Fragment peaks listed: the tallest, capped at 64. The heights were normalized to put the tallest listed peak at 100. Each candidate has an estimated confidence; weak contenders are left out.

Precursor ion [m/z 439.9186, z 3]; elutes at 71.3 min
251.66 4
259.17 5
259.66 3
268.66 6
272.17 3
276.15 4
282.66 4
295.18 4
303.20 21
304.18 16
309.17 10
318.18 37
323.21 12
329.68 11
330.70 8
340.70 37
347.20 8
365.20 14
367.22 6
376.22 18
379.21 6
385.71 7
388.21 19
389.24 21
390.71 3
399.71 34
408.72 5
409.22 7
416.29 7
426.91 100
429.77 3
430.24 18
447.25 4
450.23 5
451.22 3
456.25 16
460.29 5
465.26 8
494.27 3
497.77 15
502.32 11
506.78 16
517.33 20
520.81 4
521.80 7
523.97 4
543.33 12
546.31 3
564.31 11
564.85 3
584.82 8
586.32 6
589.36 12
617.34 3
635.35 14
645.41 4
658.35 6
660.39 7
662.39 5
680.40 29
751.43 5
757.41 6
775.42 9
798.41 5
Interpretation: KGPFIDASLLEK, firm, 99%
Molecular formula: C61H100N14O18
Precursor mass error: -0.0 ppm
Share of listed intensity explained: 35%
Bond coverage: 8 of 11
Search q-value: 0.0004
Order taken from the database: K1-F4
Interpreted peaks: 399.71 is b8-H2O²⁺ | 389.24 is y3 | 388.21 is y7²⁺ | 430.24 is b4 | 456.25 is b9-H2O²⁺ | 365.20 is b7²⁺ | 543.33 is b5 | 589.36 is y5 | 329.68 is b6²⁺ | 502.32 is y4 | 775.42 is y7 | 465.26 is b9²⁺ | 330.70 is y6²⁺ | 660.39 is y6 | 521.80 is b10²⁺ | 586.32 is b11²⁺ | 658.35 is b6 | 757.41 is y7-H2O | 379.21 is y7-H2O²⁺ | 798.41 is b8-H2O | 408.72 is b8²⁺ | 276.15 is y2 | 295.18 is y5²⁺ | 251.66 is y4²⁺ | 272.17 is b5²⁺

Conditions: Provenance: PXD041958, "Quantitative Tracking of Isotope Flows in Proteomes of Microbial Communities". Chemoautotrophic acid mine drainage biofilms grown in laboratory bioreactors with (15NH4)2SO4 as nitrogen source; whole-cell protein extract digested and analysed by LC-MS/MS on an LTQ Orbitrap Velos with Orbitrap MS2. Sample conditions: organism: acid mine drainage microbial community; material: biofilm; time: time point 0; setting: laboratory bioreactor, 40 °C, aerobic. The proteins underwent trypsin digestion. MS2 spectra: CID, acquired on LTQ Orbitrap Velos.